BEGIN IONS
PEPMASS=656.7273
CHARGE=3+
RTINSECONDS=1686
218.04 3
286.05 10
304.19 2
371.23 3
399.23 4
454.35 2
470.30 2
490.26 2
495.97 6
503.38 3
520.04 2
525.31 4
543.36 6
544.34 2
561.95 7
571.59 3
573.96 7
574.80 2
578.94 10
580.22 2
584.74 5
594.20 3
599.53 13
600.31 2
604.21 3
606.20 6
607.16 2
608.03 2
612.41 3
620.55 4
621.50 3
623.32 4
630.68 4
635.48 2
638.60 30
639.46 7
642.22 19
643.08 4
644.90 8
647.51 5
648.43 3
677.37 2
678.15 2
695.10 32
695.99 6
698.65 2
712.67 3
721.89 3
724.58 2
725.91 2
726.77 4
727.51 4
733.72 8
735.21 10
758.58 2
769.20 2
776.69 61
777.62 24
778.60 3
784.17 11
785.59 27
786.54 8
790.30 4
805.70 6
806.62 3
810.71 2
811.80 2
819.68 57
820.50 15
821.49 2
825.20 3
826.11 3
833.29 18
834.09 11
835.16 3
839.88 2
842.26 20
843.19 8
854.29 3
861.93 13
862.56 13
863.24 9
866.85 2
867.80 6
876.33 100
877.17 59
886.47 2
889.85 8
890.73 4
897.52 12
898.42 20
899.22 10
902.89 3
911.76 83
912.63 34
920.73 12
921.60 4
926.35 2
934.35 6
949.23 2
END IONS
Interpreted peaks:
- y(8), 758.58
- y(16)^2, 735.21
- y(17)^2, 785.59
- y(18)^2, 842.26
- y(19)^2, 898.42
- y(19)^3, 599.53
- b(3), 286.05
- b(4), 399.23
- b(17)^2, 784.17
- b(18)^2, 819.68
- b(19)^2, 876.33
- b(20)^2, 911.76
- y(9)-17, 897.52
- y(17)-18^2, 776.69
Putative peptide: TALITGGGRGIGRATALALAK
Assignment confidence: confident, 99%
Modified residues: none
Elemental formula: C85H154N28O25
Theoretical neutral mass: 1967.1640 Da
Mass error: -2.0 ppm
Share of listed intensity explained: 43%
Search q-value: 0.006
Measured neutral mass: 1967.160 Da

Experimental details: Biological source: Bacillus subtilis subsp. subtilis str. 168. Conditions of this sample: strain: 168 trp+; material: cells (intracellular proteins); extract: Lys-C digest; method: LTQ Orbitrap Elite, CID. For these spectra the fragmentation method was CID. Expect fragment mass errors of up to 0.5 m/z.